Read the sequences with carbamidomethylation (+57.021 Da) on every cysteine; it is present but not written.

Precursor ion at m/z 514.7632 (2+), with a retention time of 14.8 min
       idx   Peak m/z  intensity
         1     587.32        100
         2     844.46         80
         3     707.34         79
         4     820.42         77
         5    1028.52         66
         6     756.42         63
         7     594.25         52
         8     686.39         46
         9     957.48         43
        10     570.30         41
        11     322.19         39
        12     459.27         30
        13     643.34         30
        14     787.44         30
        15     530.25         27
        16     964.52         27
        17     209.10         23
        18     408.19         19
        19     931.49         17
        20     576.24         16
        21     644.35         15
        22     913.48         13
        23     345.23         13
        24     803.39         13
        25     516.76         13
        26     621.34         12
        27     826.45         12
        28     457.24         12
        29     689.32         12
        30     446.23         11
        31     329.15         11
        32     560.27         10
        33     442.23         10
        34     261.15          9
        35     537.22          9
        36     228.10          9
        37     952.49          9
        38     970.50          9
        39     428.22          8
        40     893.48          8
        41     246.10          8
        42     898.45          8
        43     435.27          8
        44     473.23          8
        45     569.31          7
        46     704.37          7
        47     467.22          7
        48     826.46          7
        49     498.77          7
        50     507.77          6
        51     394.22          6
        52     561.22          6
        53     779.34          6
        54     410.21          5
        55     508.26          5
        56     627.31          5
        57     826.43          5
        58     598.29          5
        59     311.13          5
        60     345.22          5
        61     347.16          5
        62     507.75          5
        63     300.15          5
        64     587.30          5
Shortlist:
1) AHILGEM(ox)NK | 99%
Formula: C43H73N13O14S; Calculated monoisotopic mass: 1027.5121 Da; Precursor mass error: -0.2 ppm; Cleavages seen: 6 of 8; Protein: Polyribonucleotide nucleotidyltransferase (pnp, B8GWZ0); Protein positions: 533-541; Species: Caulobacter vibrioides; Neutral mass: 1027.512 Da; Order taken from the database: G5-E6, N8-K9
Explained peaks: {"b2": 209.10, "y2": 261.15, "int. LGE": 300.15, "b3": 322.19, "y3": 408.19, "b4": 435.27, "y4-CH4SO": 473.23, "y5-CH4SO": 530.25, "y5-H2O": 576.24, "y5": 594.25, "b6": 621.34, "y6-CH4SO": 643.34, "y6-H2O": 689.32, "b7-CH4SO": 704.37, "y6": 707.34, "y7-CH4SO": 756.42, "y7-NH3": 803.39, "y7": 820.42, "y8-CH4SO": 893.48, "y8": 957.48, "prec": 1028.52}

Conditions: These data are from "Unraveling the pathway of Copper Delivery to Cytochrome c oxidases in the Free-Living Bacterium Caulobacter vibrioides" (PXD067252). Taxon: Caulobacter vibrioides NA1000. Sample conditions: strain: NA1000; material: whole cells. The proteins had been digested by trypsin. Spectrometer: timsTOF Pro.